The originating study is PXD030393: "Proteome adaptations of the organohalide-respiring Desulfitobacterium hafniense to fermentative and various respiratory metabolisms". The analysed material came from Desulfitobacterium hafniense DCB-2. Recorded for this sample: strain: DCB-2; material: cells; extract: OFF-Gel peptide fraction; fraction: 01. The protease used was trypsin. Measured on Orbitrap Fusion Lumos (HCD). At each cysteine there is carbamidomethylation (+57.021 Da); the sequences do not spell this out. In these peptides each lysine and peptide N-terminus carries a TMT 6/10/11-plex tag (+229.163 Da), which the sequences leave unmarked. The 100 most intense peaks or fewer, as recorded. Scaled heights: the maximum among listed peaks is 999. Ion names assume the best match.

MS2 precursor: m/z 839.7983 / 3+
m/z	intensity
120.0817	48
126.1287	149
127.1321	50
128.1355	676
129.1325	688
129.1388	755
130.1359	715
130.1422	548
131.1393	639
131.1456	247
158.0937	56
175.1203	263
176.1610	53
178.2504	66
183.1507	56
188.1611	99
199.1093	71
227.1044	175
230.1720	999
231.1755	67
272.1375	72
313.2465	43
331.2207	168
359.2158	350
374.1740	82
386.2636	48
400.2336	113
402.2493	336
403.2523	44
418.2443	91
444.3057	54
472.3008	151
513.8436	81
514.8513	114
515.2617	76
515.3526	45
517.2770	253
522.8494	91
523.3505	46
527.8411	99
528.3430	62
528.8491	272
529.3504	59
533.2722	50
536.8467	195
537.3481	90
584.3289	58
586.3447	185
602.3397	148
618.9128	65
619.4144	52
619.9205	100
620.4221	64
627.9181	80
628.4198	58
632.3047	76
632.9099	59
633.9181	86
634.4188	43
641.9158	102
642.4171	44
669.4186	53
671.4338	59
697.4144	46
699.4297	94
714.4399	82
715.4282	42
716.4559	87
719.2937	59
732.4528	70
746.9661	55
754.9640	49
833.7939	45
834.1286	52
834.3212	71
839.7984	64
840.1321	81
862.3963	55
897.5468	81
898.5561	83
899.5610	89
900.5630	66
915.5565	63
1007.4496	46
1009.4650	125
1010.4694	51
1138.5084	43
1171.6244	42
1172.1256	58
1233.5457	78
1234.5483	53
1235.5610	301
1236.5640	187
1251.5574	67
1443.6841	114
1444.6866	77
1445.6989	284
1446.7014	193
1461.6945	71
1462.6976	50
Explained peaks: cleaved tag = 230.1720, tag reporter = 129.1388, tag reporter = 130.1359, tag reporter = 129.1325, tag reporter = 128.1355, tag reporter = 131.1393, tag reporter = 130.1422, b1 = 359.2158, y3 = 402.2493, y10 = 1235.5610, b5^2 = 528.8491, y1 = 175.1203, y4 = 517.2770, tag reporter = 131.1456, y10 iso1 = 1236.5640, b3 = 586.3447, internal PE = 227.1044, a1 = 331.2207, b2 = 472.3008, tag reporter = 126.1287, y8 = 1009.4650, y12-18 = 1443.6841, b7^2 = 641.9158, b4 = 699.4297, internal PEF = 374.1740, p^3 iso1 = 840.1321, y12-18 iso1 = 1444.6866, y5 = 632.3047, y2-17 = 272.1375, y12 = 1461.6945, internal PE-28 = 199.1093, cleaved tag iso1 = 231.1755, p^3 = 839.7984, b5^2 iso1 = 529.3504, a4 = 671.4338, internal PEFTED = 719.2937, b7-18^2 = 632.9099, y1-17 = 158.0937, y7 = 862.3963, a2 = 444.3057, p-18^3 iso1 = 834.1286, y8 iso1 = 1010.4694, tag reporter = 127.1321, y12 iso1 = 1462.6976, b9^2 = 754.9640, Imm-F = 120.0817, p-18^3 = 833.7939, b7^2 iso1 = 642.4171, y3 iso1 = 403.2523, y9 = 1138.5084
Proposed sequence: ELNLKP(ox)LPEFTEDDLNR - toss-up, 45% or something unlisted - toss-up, 55%